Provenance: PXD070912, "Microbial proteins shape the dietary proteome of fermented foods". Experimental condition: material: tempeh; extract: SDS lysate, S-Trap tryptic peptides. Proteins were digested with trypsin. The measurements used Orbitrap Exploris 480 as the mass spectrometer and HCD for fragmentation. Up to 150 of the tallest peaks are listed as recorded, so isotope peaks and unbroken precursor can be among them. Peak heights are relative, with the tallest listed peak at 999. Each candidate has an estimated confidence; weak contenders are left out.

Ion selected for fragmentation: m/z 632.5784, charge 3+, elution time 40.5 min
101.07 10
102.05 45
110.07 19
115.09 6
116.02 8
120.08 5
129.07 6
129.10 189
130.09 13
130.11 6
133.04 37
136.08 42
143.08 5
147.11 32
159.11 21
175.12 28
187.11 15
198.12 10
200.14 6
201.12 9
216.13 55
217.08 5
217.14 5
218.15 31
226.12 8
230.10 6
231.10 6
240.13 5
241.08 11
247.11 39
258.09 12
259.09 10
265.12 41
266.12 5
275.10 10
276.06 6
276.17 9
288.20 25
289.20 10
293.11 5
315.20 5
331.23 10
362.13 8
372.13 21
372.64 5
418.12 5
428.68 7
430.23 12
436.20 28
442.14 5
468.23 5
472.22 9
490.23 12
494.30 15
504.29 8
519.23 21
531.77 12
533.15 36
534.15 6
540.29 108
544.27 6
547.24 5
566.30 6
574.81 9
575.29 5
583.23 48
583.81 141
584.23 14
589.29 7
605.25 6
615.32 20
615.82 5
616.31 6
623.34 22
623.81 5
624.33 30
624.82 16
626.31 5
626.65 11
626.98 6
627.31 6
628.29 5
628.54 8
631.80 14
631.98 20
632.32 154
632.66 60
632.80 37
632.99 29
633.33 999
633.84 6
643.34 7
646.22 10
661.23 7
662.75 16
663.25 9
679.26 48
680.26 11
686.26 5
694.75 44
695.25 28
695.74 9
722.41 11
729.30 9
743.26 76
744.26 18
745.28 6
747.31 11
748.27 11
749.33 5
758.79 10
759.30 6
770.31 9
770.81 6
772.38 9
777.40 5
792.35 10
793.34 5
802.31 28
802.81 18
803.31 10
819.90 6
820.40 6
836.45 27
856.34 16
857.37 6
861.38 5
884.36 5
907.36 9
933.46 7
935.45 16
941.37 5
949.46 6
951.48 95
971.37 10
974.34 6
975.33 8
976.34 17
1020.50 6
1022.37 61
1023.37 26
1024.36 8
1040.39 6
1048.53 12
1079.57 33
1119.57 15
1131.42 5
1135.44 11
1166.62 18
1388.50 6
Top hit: EYSKPC(+57.02)C(+57.02)DLC(+57.02)M(+15.99)C(+57.02)TR (very high, 99%)
Mods: carbamidomethylation on C6, carbamidomethylation on C7, carbamidomethylation on C10, oxidation on M11 and carbamidomethylation on C12 | Elemental formula: C73H118N22O27S5 | Monoisotopic mass: 1894.7140 Da | Explained intensity: 24% | Bonds covered: 11 of 13 | Measured neutral mass: 1894.713 Da | Termini: one end was not made by the enzyme | Order not fixed by the main ion series: E1-Y2
Peak identities: 102.05 is a1; 133.04 is Imm-C(cam); 136.08 is Imm-Y; 175.12 is y1; 265.12 is a2; 266.12 is a2 13C; 275.10 is b2-H2O; 276.17 is y2; 293.11 is b2; 362.13 is b3-H2O; 372.13 is y5++; 372.64 is y5++ 13C; 418.12 is int PC(+57.02)C(+57.02); 428.68 is y6++; 436.20 is y3; 490.23 is b4-H2O; 519.23 is y4-CH4SO; 533.15 is int PC(+57.02)C(+57.02)D; 534.15 is int PC(+57.02)C(+57.02)D 13C; 583.23 is y4; 584.23 is y4 13C; 646.22 is y9++; 679.26 is y5-CH4SO; 680.26 is y5-CH4SO 13C; 694.75 is y10++; 695.25 is y10++ 13C; 695.74 is y10++ 13C2; 743.26 is y5; 747.31 is b6-H2O; 758.79 is y11++; 759.30 is y11++ 13C; 770.31 is y12-CH4SO++; 770.81 is y12-CH4SO++ 13C; 802.31 is y12++; 802.81 is y12++ 13C; 803.31 is y12++ 13C2; 856.34 is y6; 971.37 is y7; 1022.37 is b8-H2O; 1023.37 is b8-H2O 13C; 1040.39 is b8; 1135.44 is b9-H2O; 1388.50 is y10